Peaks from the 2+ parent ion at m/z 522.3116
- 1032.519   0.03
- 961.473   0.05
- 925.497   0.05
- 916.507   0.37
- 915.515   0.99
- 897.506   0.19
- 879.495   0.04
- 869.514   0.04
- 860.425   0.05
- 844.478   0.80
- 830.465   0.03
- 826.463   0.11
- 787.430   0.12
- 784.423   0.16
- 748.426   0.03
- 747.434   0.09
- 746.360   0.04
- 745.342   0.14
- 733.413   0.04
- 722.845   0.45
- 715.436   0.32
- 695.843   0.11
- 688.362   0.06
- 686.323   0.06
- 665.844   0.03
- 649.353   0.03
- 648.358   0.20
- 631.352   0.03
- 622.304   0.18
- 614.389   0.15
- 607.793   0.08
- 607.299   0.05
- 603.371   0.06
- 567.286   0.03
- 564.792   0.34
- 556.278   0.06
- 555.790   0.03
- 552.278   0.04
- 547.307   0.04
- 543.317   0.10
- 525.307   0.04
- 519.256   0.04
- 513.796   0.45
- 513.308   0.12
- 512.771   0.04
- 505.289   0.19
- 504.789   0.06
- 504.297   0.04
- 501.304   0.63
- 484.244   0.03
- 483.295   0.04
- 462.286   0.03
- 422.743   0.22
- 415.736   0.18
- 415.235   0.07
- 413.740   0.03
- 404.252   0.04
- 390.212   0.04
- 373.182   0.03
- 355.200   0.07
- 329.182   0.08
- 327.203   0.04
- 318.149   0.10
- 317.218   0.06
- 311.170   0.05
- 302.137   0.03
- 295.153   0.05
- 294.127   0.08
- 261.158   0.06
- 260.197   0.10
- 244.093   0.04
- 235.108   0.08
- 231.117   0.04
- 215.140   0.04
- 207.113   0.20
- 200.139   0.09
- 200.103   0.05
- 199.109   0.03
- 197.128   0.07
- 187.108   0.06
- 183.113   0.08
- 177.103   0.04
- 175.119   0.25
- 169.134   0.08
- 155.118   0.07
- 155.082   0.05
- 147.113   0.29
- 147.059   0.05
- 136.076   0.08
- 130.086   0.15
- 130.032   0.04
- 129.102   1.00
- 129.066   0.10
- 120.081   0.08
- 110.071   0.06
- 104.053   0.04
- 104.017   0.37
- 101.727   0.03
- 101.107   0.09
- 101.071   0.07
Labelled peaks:
  147.11 y1
  260.20 y2
  317.22 y3
  404.25 y4
  501.30 y5
  614.39 y6
  715.44 y7
  844.48 y8
  422.74 y8²⁺
  915.52 y9
  200.14 b2
  329.18 b3
  543.32 b5
  784.42 b8
  897.51 b9
  129.10 y1-H2O
  130.09 y1-NH3
  483.30 y5-H2O
  826.46 y8-H2O
  413.74 y8-H2O²⁺
  183.11 b2-NH3
  311.17 b3-H2O
  525.31 b5-H2O
  355.20 b7-H2O²⁺
  879.50 b9-H2O
  101.11 a1
  869.51 a9
  513.31 precursor-H2O²⁺
  513.80 precursor-NH3²⁺
  197.13 TL-H2O internal
  215.14 TL internal
  302.14 AET internal
Candidates:
#1 KAETLPSGLK - very strong, 99%
PTMs: none | Bonds covered: 9 of 9 | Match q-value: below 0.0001 | Species: Cellulophaga lytica

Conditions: Species listed for the study: Cellulophaga lytica and Pseudosulfitobacter pseudonitzschiae. Proteins were subjected to digestion with trypsin. The mass spectrometer used was Orbitrap Exploris 480, with HCD as the fragmentation method.